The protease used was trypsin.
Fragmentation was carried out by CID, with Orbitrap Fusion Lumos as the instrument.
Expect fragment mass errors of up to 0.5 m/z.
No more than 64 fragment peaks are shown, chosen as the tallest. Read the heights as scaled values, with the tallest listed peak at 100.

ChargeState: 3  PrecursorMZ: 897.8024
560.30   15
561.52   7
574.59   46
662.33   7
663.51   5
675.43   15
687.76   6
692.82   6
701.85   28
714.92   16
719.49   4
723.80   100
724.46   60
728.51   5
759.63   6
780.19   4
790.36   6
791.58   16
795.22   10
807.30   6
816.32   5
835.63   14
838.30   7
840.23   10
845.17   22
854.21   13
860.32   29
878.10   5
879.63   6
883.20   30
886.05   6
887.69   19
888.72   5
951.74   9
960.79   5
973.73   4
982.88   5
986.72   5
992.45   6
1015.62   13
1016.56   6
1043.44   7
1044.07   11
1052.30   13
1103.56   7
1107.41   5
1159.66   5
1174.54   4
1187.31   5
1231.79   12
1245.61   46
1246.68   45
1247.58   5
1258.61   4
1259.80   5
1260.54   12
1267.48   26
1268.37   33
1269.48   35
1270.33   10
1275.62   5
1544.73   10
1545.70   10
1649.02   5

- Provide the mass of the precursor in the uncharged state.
  2690.385 Da, the result of (m/z minus 1.00728) times 3.

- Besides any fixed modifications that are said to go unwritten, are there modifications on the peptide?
  Yes. To be listed: a TMT 6/10/11-plex tag on the N-terminus and a TMT 6/10/11-plex tag on K9.

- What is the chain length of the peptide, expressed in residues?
  It contains 25 residues.

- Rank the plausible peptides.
  - (+229.16)-GSSGGSGAK(+229.16)PSDAASEAARPATSTL | very high, 99%

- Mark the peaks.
  b9++: 574.59
b6: 662.33
b19+++: 701.85
b12-H2O++: 714.92
b12++: 723.80
y15++: 724.46
b13++: 759.63
b8: 790.36
b22+++: 791.58
b14++: 795.22
y8: 816.32
b24+++: 854.21
y9: 887.69
y9 isotope: 888.72
y17++: 951.74
y19++: 1015.62
b19++: 1052.30
y11: 1103.56
y23++: 1159.66
y12: 1174.54
y13: 1245.61
y13 isotope: 1246.68
y16: 1544.73
y16 isotope: 1545.70

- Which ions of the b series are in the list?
  b6, b8, b9, b12, b13, b14, b19, b22 and b24.

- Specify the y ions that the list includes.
  y8, y9, y11, y12, y13, y15, y16, y17, y19 and y23.

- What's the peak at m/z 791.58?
  What appears at m/z 791.58 is b22+++, namely the first 22 residues (GSSGGSGAKPSDAASEAARPAT), charge 3+.